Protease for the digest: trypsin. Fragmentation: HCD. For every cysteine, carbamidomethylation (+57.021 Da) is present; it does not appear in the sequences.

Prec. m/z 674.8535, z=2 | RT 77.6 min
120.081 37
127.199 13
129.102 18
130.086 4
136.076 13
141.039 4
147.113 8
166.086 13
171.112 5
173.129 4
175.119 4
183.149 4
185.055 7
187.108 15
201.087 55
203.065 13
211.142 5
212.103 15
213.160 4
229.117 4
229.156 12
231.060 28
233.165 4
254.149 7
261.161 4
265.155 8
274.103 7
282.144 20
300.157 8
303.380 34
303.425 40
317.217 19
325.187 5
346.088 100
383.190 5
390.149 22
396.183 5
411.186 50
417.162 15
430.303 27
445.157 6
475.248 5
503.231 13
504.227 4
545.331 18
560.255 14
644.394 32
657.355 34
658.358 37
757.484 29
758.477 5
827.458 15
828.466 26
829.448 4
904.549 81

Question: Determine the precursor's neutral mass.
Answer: The m/z less the proton mass (1.00728), all multiplied by 2, is 1347.692 Da.

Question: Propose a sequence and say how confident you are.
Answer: DDDVFLVDLGLK (very high)

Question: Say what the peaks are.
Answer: y1 147.11 | y3 317.22 | y4 430.30 | y5 545.33 | y6 644.39 | y7 757.48 | y8 904.55 | b2 231.06 | b3 346.09 | b4 445.16 | y1-H2O 129.10 | y1-NH3 130.09 | a2 203.07 | a4 417.16 | int. LG 171.11 | int. LV 213.16 | int. DL 229.12 | int. FL-CO 233.17 | int. FL 261.16 | imm. F 120.08

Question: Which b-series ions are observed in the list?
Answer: b2, b3 and b4.